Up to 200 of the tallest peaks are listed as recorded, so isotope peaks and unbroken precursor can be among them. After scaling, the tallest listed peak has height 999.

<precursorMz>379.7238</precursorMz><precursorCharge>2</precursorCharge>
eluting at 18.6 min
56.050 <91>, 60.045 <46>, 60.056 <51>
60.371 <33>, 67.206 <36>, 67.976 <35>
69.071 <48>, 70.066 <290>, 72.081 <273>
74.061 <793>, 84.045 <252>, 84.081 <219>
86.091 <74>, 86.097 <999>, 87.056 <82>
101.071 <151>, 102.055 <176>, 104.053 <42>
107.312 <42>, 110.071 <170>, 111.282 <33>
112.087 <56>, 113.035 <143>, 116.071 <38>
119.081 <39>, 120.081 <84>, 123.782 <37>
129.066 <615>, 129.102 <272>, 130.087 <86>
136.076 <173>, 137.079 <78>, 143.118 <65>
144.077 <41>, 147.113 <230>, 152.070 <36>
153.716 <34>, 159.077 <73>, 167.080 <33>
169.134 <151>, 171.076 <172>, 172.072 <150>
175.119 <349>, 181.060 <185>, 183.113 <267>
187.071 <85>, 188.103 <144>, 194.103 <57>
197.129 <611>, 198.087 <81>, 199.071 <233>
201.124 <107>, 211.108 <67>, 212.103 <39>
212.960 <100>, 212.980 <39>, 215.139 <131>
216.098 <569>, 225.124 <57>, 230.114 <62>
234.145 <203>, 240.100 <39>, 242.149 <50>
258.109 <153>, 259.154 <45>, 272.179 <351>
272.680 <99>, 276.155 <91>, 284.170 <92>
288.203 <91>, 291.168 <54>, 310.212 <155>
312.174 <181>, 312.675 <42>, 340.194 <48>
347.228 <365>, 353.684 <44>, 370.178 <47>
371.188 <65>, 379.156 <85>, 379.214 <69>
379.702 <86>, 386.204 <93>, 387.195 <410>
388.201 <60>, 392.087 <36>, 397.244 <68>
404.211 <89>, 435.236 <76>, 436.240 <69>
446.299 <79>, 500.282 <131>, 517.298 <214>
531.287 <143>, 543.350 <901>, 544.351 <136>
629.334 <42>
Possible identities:
- TNPVLSK - 98%
Chemical formula: C33H59N9O11
Bonds covered: 5 of 6
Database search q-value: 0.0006
Observed mass: 757.433 Da
Annotation:
* 60.05 = Imm-S
* 70.07 = Imm-P
* 72.08 = Imm-V
* 74.06 = a1
* 84.08 = Imm-K-NH3
* 86.10 = Imm-L/I
* 87.06 = Imm-N
* 129.10 = y1-H2O
* 130.09 = y1-NH3
* 147.11 = y1
* 169.13 = PV-CO internal
* 183.11 = LS-H2O internal
* 188.10 = a2
* 197.13 = PV internal
* 198.09 = b2-H2O
* 199.07 = b2-NH3
* 201.12 = LS internal
* 212.10 = NP internal
* 215.14 = y4-NH3++
* 216.10 = b2
* 234.15 = y2
* 272.18 = y5++
* 272.68 = y5++ M+1
* 310.21 = PVL internal
* 347.23 = y3
* 397.24 = PVLS internal
* 446.30 = y4
* 543.35 = y5
* 544.35 = y5 M+1

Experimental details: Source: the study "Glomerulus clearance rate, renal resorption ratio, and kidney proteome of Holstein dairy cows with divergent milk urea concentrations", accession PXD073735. Taxon: Bos taurus. Conditions of this sample: strain: German Holstein; material: kidney cortex and medulla; medium: total mixed ration, 15% crude protein. Cleaved with trypsin. Instrument of acquisition: Q Exactive HF.